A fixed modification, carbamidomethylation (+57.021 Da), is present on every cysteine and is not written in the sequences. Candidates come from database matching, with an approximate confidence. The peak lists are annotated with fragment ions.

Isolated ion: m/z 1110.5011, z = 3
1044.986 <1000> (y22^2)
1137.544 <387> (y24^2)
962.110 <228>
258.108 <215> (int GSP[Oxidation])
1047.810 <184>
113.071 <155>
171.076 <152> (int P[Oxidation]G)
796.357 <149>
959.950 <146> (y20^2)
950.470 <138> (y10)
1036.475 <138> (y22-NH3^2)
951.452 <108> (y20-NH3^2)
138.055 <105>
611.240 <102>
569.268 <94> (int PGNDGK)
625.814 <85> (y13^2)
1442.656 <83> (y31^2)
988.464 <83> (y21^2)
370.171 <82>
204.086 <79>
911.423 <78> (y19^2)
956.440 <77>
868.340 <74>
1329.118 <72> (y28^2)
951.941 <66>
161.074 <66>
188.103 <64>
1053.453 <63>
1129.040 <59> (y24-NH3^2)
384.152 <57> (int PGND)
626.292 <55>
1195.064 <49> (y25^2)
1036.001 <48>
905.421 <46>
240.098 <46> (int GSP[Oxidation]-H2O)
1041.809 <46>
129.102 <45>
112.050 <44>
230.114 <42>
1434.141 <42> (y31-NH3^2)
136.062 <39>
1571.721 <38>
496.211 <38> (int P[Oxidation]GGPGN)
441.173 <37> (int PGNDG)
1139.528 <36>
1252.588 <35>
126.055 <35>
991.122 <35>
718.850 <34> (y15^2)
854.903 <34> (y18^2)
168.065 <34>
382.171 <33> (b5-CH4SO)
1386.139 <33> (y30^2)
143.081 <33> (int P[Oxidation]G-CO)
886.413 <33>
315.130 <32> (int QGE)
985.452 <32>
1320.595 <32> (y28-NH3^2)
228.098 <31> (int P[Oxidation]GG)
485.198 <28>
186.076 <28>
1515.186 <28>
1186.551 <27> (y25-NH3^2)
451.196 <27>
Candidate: GM[Oxidation]PGSP[Oxidation]GGPGNDGKP[Oxidation]GPP[Oxidation]GSQGESGRP[Oxidation]GPP[Oxidation]GPSGPR (doubtful); alternatively GMP[Oxidation]GSP[Oxidation]GGPGNDGKP[Oxidation]GPP[Oxidation]GSQGESGRP[Oxidation]GP[Oxidation]PGPSGPR (doubtful)
Positional isomers that this scan does not fully resolve.

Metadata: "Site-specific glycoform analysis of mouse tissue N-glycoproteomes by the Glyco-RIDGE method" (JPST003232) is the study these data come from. Material from Mus musculus was analysed. The study maps site-specific N-glycoforms across six mouse tissues (kidney, liver, pancreas, spleen, stomach, testis) to compare glycan heterogeneity between tissues. It uses an MS1-based glycopeptide detection method (Glyco-RIDGE). Glycopeptides were desialylated and some were fractionated on reversed-phase (ODS) before LC-MS. Recorded for this sample: material: testis. Cleaved with trypsin. For these measurements the instrument was LTQ Orbitrap Velos.